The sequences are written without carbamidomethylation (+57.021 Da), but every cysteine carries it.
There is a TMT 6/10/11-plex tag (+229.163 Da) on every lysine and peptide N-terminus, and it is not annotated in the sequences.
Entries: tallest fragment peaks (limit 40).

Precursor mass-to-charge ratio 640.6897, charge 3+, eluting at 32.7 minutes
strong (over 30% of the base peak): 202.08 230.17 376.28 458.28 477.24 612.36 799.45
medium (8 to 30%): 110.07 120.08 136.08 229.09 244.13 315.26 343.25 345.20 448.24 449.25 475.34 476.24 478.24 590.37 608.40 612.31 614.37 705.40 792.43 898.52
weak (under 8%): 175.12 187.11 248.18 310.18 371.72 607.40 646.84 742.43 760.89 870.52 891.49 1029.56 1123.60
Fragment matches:
| m/z | ion |
|---|---|
| 230.17 | tag ion |
| 376.28 | y1 |
| 475.34 | y2 |
| 590.37 | y3 |
| 614.37 | b4 |
| 705.40 | y4 |
| 742.43 | b6 |
| 792.43 | y5 |
| 799.45 | b7 |
| 870.52 | a8 |
| 891.49 | y6 |
| 898.52 | b8 |
| 1029.56 | b9 |
Candidates:
  AALEAGGVMVSDDVK | 99%
Formula: C77[13C]8H144N18[15N]2O27S
Backbone bonds with an ion: 10 of 14
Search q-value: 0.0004
Cleavage: one end was not made by the enzyme

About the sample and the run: The sample material stems from Chryseobacterium sp. P567. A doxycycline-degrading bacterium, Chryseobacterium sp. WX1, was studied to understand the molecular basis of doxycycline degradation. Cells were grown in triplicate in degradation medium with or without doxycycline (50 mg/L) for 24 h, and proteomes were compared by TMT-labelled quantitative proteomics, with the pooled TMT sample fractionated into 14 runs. Sample conditions: strain: WX1; material: cells; time: 24 h; medium: doxycycline degradation medium. Protease: trypsin. Measured on Orbitrap Exploris 480 (HCD).